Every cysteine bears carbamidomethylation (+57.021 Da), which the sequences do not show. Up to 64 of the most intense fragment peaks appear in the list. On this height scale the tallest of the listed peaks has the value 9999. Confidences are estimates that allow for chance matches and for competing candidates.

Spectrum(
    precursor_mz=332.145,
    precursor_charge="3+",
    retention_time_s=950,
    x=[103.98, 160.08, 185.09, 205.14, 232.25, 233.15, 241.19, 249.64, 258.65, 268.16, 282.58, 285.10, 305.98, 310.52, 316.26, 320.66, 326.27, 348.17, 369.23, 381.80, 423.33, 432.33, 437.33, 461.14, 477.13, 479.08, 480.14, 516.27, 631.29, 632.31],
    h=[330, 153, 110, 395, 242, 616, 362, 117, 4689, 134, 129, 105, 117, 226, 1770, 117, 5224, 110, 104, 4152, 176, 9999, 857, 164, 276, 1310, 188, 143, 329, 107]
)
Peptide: MTMDFHGR (confidence 99%)
Modified residues: none
Calculated monoisotopic mass: 993.4161 Da
Intensity explained: 89%
Backbone bonds with an ion: 5 of 7
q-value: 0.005
Neutral mass: 993.413 Da
Fragment annotation: 205.14 a2, 232.25 y2, 233.15 b2, 258.65 y4(2+), 316.26 y5(2+), 326.27 precursor-H2O(3+), 381.80 y6(2+), 432.33 y7(2+), 479.08 b4, 480.14 b4 isotope, 631.29 y5, 632.31 y5 isotope

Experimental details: The sample was sourced from Doryteuthis pealeii. Chromatophore cells lysed in sample buffer and separated by SDS-PAGE; lanes cut into bands, reduced, alkylated and digested in gel with trypsin. Nano-LC on a PepMap C18 column, LTQ Orbitrap XL, data-dependent CID MS/MS in the ion trap. Experimental condition: extract: SDS-PAGE in-gel tryptic digest. Proteolysis was carried out with trypsin. MS/MS fragmentation: CID. Fragment tolerance: 0.5 m/z.